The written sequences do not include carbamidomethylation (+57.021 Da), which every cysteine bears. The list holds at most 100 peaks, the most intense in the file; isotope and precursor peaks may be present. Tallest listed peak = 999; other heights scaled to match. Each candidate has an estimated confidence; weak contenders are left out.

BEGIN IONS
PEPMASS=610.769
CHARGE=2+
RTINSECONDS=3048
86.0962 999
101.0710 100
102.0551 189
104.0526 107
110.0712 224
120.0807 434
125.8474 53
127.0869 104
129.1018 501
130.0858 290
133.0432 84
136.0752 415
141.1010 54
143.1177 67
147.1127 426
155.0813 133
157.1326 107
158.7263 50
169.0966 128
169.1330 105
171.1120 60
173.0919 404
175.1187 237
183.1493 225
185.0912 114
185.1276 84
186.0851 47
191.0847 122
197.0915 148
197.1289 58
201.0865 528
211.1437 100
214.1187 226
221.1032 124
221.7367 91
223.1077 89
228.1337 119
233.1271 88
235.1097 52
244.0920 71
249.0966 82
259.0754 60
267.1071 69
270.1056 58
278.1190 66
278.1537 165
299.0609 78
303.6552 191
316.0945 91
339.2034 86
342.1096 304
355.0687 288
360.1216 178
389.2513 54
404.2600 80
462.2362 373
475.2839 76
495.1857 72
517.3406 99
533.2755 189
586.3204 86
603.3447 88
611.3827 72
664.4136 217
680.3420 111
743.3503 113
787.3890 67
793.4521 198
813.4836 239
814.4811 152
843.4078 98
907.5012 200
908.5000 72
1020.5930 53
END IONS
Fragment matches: 102.0551 a1+ | 104.0526 Imm-M | 120.0807 Imm-F | 129.1018 y1-H2O+ | 130.0858 y1-NH3+ | 136.0752 Imm-Y | 147.1127 y1+ | 278.1537 y2+ | 360.1216 b3-H2O+ | 462.2362 y4+ | 533.2755 y5+ | 680.3420 y6+ | 843.4078 y7+
First choice: ETM(ox)YFAPSMK 99%
PTMs: oxidation on M3; Chemical formula: C54H81N11O17S2; Calculated mass: 1219.5253 Da; Cleavages seen: 6 of 9; Source protein: H/ACA ribonucleoprotein complex non-core subunit NAF1 (NAF1, Q96HR8); Location: 271-280; Protein's organism: Homo sapiens

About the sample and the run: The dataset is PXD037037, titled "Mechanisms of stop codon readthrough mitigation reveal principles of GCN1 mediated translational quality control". The study's record names Caenorhabditis elegans and Homo sapiens. Protease: trypsin. Peptides were fragmented with HCD and the spectra were recorded on Q Exactive HF.